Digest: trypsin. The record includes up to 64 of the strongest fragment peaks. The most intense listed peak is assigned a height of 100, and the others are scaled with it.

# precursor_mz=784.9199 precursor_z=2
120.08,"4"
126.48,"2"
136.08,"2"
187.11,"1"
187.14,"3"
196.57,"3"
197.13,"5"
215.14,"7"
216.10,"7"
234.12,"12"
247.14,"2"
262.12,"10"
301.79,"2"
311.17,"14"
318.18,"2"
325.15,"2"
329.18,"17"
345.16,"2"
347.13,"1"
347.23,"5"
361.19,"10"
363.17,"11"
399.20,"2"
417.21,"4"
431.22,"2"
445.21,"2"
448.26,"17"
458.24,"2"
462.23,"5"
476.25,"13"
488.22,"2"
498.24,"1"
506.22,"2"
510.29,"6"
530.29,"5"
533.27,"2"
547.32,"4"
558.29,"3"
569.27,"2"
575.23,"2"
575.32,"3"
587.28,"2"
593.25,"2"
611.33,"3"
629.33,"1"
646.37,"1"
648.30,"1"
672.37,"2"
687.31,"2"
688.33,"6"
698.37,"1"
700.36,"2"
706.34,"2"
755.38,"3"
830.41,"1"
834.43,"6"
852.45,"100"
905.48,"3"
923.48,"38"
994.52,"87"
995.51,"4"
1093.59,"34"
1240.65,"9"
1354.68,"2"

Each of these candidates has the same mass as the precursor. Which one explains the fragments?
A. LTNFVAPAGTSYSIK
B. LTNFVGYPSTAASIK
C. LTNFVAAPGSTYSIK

C (LTNFVAAPGSTYSIK). Number of matched b and y ions: 14 for A, 9 for B and 16 for C.

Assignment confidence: firm
Peak identities:
120.08  Imm-F
136.08  Imm-Y
187.14  a2
197.13  b2-H2O
215.14  b2
216.10  int. TN
234.12  int. NF-CO
247.14  int. FV
262.12  int. NF
311.17  b3-H2O
318.18  int. FVA
329.18  b3
345.16  int. TNF-H2O
347.23  y3
361.19  int. NFV
363.17  int. TNF
448.26  a4
458.24  b4-H2O
462.23  int. TNFV
476.25  b4
506.22  int. PGSTY
510.29  y4
558.29  b5-NH3
575.32  b5
593.25  int. PGSTYS
611.33  y5
629.33  b6-NH3
646.37  b6
698.37  y6
700.36  b7-NH3
755.38  y7
834.43  y8-H2O
852.45  y8
905.48  y9-H2O
923.48  y9
994.52  y10
1093.59  y11
1240.65  y12
1354.68  y13